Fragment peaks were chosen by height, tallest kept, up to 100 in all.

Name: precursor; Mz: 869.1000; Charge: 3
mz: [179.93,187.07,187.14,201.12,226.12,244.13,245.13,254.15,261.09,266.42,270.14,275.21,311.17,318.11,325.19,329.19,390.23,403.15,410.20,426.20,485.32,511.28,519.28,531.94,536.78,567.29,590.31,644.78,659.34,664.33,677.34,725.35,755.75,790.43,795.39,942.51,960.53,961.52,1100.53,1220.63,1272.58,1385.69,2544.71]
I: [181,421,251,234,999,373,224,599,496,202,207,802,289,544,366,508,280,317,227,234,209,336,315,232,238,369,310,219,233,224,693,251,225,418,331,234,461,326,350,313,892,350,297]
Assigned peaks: 275.21 is y2 +KK; 390.23 is y3 +D; 519.28 is y4 +E; 590.31 is y5 +A; 677.34 is y6 +S; 790.43 is y7 +L; 960.53 is y9 +GL; 1220.63 is y11 +ME; 567.29 is b6; 795.39 is b8 +LD; 1100.53 is b11 +TGF; 1272.58 is b13 +DG; 659.34 is y6-H2O; 536.78 is y10-NH3(2+); 254.15 is b3-H2O; 187.07 is int. EG; 201.12 is int. TV; 244.13 is int. DK; 245.13 is int. LM; 261.09 is int. ME; 318.11 is int. MEG
Possible peptides:
1) ATVSAHLDTGFDGLMEGLLSAEDKK (prob. 0.99)
Elemental formula: C112H181N29O40S
Calculated mass: 2604.2741 Da
Mass error: +1.5 ppm
Share of listed intensity explained: 57%
Backbone bonds with an ion: 12 of 24
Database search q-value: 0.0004

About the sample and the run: Derived from Chlamydomonas reinhardtii. Digestion: trypsin. For these measurements the instrument was Q Exactive HF and fragmentation was done by HCD.